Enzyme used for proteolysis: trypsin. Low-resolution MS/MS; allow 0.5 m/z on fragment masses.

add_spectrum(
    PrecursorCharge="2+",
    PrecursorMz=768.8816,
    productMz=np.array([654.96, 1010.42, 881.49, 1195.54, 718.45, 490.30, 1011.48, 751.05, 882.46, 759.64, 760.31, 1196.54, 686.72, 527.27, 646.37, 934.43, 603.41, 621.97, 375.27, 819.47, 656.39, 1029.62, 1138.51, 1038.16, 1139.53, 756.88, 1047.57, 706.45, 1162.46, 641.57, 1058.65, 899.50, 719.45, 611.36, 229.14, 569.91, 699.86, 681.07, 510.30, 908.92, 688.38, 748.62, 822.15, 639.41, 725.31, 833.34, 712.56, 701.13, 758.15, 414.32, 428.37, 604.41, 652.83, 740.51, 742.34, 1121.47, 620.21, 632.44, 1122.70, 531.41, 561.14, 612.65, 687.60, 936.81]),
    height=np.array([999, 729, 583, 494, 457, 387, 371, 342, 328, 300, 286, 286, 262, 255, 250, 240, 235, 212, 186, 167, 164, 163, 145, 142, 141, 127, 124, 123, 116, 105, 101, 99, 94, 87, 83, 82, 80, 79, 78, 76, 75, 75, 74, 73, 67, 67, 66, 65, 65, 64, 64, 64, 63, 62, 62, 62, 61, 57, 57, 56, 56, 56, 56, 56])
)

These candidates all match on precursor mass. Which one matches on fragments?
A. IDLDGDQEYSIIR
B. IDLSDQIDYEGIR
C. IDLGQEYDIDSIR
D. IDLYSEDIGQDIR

Answer: C
Looking at matched b and y ions, we get 6 for A, 4 for B, 18 for C and 6 for D.

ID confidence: confident, 99%
Peak labels:
y11(2+): 654.96
y8: 1010.42
y7: 881.49
y10: 1195.54
y6: 718.45
y4: 490.30
y8 13C: 1011.48
y7 13C: 882.46
y10 13C: 1196.54
b5: 527.27
b8: 934.43
y5: 603.41
y3: 375.27
b7: 819.47
b6: 656.39
b9-H2O: 1029.62
y9: 1138.51
b9: 1047.57
b10: 1162.46
y6 13C: 719.45
b2: 229.14
y9(2+): 569.91
b5-NH3: 510.30
b6-NH3: 639.41
y12(2+): 712.56
y5 13C: 604.41
y9-NH3: 1121.47